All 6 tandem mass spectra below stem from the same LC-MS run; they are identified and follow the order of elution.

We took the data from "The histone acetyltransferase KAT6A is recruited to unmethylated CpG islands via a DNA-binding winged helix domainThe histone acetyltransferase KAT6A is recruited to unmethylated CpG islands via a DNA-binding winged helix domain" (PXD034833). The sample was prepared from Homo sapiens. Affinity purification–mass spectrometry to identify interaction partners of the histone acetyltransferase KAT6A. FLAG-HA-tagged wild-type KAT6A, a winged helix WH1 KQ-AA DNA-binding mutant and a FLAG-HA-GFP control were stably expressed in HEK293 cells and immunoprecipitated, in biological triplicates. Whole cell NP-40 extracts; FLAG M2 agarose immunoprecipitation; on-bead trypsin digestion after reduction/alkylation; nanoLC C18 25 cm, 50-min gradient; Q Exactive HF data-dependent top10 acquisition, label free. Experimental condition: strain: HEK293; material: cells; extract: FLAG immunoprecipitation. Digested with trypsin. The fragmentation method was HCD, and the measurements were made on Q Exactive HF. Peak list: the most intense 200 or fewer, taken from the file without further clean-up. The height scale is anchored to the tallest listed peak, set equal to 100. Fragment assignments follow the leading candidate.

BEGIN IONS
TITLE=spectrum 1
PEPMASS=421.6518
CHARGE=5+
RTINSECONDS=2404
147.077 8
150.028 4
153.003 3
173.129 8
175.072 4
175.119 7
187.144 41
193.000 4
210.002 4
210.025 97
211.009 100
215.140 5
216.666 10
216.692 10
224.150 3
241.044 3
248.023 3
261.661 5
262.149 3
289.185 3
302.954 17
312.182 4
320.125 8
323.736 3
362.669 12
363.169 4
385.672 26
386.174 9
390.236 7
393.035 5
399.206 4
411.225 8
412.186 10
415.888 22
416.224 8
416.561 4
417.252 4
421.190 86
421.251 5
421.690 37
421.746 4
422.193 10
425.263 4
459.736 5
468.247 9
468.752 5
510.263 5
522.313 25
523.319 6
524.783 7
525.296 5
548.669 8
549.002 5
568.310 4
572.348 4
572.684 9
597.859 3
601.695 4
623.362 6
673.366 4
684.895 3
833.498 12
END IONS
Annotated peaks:
y1 +R: 175.119
y2 +H: 312.182
y3 +L: 425.263
y4 +P: 522.313
y4++: 261.661
y5 +T: 623.362
y7 +PL: 833.498
y7++: 417.252
y14+++: 548.669
y15+++ +A: 572.348
b2 +TL: 215.140
a2: 187.144
y4 M+1: 523.319
y14+++ M+1: 549.002
y15+++ M+1: 572.684
Sequences that fit:
1. TLSSASEKPKIKPLTPLHR as its M+1 isotope 0.99
PTMs: none
Formula: C94H163N27O27
Theoretical neutral mass: 2102.2212 Da
Bonds covered: 9 of 18
Protein's organism: Homo sapiens

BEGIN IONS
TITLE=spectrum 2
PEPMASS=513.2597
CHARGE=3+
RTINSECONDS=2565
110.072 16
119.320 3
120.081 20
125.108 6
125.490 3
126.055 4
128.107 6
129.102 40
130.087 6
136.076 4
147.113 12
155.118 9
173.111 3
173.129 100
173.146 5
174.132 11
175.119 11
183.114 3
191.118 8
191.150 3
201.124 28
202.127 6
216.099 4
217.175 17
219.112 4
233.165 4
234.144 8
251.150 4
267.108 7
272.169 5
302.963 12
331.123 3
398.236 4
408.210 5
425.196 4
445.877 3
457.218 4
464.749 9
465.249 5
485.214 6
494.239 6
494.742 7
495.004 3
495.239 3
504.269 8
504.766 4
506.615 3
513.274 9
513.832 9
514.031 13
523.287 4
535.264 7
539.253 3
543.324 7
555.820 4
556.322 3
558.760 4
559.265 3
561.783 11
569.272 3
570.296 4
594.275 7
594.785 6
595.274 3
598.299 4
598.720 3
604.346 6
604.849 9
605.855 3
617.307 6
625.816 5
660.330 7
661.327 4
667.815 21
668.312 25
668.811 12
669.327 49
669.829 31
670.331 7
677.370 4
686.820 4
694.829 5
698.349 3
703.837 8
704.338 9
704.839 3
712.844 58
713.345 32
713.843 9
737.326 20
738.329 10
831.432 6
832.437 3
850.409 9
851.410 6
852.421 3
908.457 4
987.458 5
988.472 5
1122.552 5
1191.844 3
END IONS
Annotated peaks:
y1 +K: 147.113
y2 +S: 234.144
y4 +SS: 408.210
y8: 908.457
y9++ +V: 504.269
y10 +D: 1122.552
y10++: 561.783
y11++ +Q: 625.816
y12++ +S: 669.327
y13++ +S: 712.844
b2 +LS: 201.124
y1-H2O: 129.102
y1-NH3: 130.087
y13-H2O++: 703.837
b2-H2O: 183.114
a2: 173.129
int SQ: 216.099
int SQD: 331.123
a2 M+1: 174.132
b2 M+1: 202.127
y9++ M+1: 504.766
y12++ M+1: 669.829
y12++ M+2: 670.331
y13-H2O++ M+1: 704.338
y13-H2O++ M+2: 704.839
y13++ M+1: 713.345
y13++ M+2: 713.843
Sequences that fit:
1. LSSQDVLRCQSSSK 0.99
PTMs: none
Formula: C61H108N20O24S
Theoretical neutral mass: 1536.7566 Da
Bonds covered: 9 of 13
Protein's organism: Homo sapiens

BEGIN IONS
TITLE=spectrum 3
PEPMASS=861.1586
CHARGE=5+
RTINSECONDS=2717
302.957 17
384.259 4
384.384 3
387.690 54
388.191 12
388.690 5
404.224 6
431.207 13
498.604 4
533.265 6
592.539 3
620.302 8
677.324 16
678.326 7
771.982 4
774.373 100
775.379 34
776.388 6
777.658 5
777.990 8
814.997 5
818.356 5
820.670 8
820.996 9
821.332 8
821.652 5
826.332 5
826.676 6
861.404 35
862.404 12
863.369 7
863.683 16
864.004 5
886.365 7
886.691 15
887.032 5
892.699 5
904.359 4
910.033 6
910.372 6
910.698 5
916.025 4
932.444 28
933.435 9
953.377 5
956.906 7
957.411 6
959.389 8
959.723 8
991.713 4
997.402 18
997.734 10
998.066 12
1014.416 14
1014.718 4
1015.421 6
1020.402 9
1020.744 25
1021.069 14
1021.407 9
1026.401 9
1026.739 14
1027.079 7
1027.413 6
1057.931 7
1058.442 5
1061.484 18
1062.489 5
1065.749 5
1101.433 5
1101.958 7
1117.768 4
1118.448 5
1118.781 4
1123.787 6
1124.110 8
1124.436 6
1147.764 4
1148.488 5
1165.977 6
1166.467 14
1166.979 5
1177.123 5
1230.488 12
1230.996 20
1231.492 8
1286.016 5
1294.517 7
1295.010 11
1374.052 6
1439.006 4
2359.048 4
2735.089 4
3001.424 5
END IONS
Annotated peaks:
y3 +TQR: 404.224
y4 +E: 533.265
y5 +S: 620.302
y6 +G: 677.324
y7 +P: 774.373
y7++: 387.690
y8++ +S: 431.207
y9 +A: 932.444
y10 +E: 1061.484
b16++: 956.906
b17++ +D: 1014.416
b18++ +S: 1057.931
b19++ +S: 1101.433
b20++ +E: 1165.977
b20+++: 777.658
b21++ +E: 1230.488
b21+++: 820.670
b22++ +Q: 1294.517
b22+++: 863.369
b24+++ +SA: 916.025
b26+++ +ED: 997.402
b27+++ +S: 1026.401
b29+++ +YE: 1123.787
b22-NH3++: 1286.016
y7++ M+1: 388.191
y7++ M+2: 388.690
y6 M+1: 678.326
y7 M+1: 775.379
y7 M+2: 776.388
b20+++ M+1: 777.990
b16++ M+1: 957.411
b26+++ M+1: 997.734
b26+++ M+2: 998.066
b27+++ M+1: 1026.739
b27+++ M+2: 1027.079
b27+++ M+3: 1027.413
b18++ M+1: 1058.442
y10 M+1: 1062.489
b21++ M+1: 1230.996
b21++ M+2: 1231.492
b22++ M+1: 1295.010
Sequences that fit:
1. SYPREYGSQEGKHDYDDSSEEQSAEDSYEASPGSETQR as its M+1 isotope 0.90
PTMs: none
Formula: C176H254N50O77
Theoretical neutral mass: 4299.7497 Da
Bonds covered: 18 of 37
Protein's organism: Homo sapiens

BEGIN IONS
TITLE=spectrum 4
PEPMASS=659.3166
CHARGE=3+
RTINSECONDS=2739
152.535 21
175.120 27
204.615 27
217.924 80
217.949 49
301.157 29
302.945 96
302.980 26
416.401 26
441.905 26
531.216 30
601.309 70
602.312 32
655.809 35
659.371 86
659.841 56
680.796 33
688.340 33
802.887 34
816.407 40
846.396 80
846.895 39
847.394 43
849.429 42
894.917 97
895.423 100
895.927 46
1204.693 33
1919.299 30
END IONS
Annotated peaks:
y1 +R: 175.120
y5: 601.309
y5++: 301.157
y6 +S: 688.340
y7 +Q: 816.407
y14++: 802.887
y15++ +S: 846.396
y16++ +P: 894.917
y5 M+1: 602.312
y15++ M+1: 846.895
y15++ M+2: 847.394
y16++ M+1: 895.423
y16++ M+2: 895.927
Sequences that fit:
1. VSPSAARDPYDQSPMTPR as its M+1 isotope 0.90
PTMs: none
Formula: C83H131N25O29S
Theoretical neutral mass: 1973.9265 Da
Bonds covered: 7 of 17
Protein's organism: Homo sapiens

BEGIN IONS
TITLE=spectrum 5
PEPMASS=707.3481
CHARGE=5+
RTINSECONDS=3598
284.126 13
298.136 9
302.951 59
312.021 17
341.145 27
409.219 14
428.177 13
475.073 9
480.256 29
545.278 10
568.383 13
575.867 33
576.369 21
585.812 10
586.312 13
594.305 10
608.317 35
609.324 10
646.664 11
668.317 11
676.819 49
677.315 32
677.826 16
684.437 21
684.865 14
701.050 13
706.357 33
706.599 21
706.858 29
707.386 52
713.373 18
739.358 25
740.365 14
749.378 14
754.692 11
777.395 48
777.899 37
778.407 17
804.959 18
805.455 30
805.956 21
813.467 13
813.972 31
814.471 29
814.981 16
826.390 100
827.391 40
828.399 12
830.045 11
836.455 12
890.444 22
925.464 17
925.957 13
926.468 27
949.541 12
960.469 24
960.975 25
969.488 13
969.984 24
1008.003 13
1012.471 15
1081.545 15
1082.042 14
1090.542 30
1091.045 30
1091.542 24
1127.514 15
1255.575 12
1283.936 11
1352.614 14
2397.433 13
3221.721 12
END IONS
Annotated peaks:
y3 +FSR: 409.219
y4 +A: 480.256
y5 +Q: 608.317
y6 +M: 739.358
y7 +S: 826.390
y8 +V: 925.464
y9 +S: 1012.471
y10 +D: 1127.514
y12 +GA: 1255.575
y13 +P: 1352.614
y13++: 676.819
b13++: 585.812
b15++ +PT: 684.865
b16++ +G: 713.373
b18++ +AG: 777.395
b20++ +PE: 890.444
b22++ +AS: 969.488
b22+++: 646.664
b24++ +LE: 1090.542
y13-NH3++: 668.317
b22-H2O++: 960.469
b24-H2O++: 1081.545
int GPE: 284.126
int PGAD: 341.145
int PGADS: 428.177
b13++ M+1: 586.312
y5 M+1: 609.324
y13++ M+1: 677.315
y6 M+1: 740.365
b18++ M+1: 777.899
b18++ M+2: 778.407
y7 M+1: 827.391
y7 M+2: 828.399
y8 M+1: 926.468
b22-H2O++ M+1: 960.975
b22++ M+1: 969.984
b24-H2O++ M+1: 1082.042
b24++ M+1: 1091.045
b24++ M+2: 1091.542
Sequences that fit:
1. GTKGPGITGTKGDPTGAGPEASLEPGADSVSMQAFSR as its M+1 isotope 0.90
PTMs: none
Formula: C148H239N43O55S
Theoretical neutral mass: 3530.6947 Da
Bonds covered: 16 of 36
Protein's organism: Homo sapiens

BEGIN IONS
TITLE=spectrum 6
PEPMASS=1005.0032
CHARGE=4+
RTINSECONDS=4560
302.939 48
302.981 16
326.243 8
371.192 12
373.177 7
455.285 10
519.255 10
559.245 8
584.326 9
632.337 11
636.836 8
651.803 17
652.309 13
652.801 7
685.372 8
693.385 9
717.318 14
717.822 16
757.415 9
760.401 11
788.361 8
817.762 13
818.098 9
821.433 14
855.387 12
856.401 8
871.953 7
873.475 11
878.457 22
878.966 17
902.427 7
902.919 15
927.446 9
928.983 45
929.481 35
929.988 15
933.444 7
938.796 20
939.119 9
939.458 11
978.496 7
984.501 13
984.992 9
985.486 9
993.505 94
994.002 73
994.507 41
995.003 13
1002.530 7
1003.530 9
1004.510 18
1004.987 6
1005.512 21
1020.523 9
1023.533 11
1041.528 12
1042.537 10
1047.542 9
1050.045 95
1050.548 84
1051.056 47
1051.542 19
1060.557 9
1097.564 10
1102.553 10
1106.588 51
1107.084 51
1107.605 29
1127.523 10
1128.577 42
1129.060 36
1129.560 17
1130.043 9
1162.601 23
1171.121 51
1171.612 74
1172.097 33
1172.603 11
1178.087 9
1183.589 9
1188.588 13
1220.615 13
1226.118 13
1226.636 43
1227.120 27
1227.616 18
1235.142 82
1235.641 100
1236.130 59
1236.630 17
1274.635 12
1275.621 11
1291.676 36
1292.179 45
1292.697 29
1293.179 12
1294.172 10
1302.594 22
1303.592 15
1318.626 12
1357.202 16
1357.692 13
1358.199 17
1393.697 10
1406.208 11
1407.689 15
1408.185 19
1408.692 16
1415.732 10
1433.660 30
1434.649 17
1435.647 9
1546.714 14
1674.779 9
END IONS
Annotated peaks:
y4: 519.255
y5 +L: 632.337
y6 +Q: 760.401
y7 +L: 873.475
y8 +E: 1002.530
y10++ +RN: 636.836
y11++ +L: 693.385
y12++ +Q: 757.415
y13++ +Q: 821.433
y14++ +N: 878.457
y15++ +T: 928.983
y16++ +E: 993.505
y17++ +I: 1050.045
y18++ +L: 1106.588
y19++ +E: 1171.121
y20++ +Q: 1235.142
y21++ +I: 1291.676
y22++ +M: 1357.202
b3 +LLV: 326.243
b4 +E: 455.285
b5 +E: 584.326
b6 +T: 685.372
b11: 1302.594
b12 +M: 1433.660
b13 +I: 1546.714
b14 +Q: 1674.779
y3-NH3: 373.177
y8-H2O: 984.501
y17-NH3++: 1041.528
y18-H2O++: 1097.564
y19-NH3++: 1162.601
y20-H2O++: 1226.118
y20-NH3++: 1226.636
int IQE: 371.192
y14++ M+1: 878.966
y15++ M+1: 929.481
y15++ M+2: 929.988
y16++ M+1: 994.002
y16++ M+2: 994.507
y16++ M+3: 995.003
y8 M+1: 1003.530
y17++ M+1: 1050.548
y17++ M+2: 1051.056
y18++ M+1: 1107.084
y19++ M+1: 1171.612
y20++ M+1: 1235.641
y21++ M+1: 1292.179
b11 M+1: 1303.592
y22++ M+1: 1357.692
y22++ M+2: 1358.199
Sequences that fit:
1. LLVEETSC(cam)QQNMIQELIETNQQLRNELQLEQSR as its M+2 isotope 0.99
PTMs: carbamidomethylation on C8
Formula: C166H280N50O61S2
Theoretical neutral mass: 4013.9786 Da
Bonds covered: 22 of 32
Protein's organism: Homo sapiens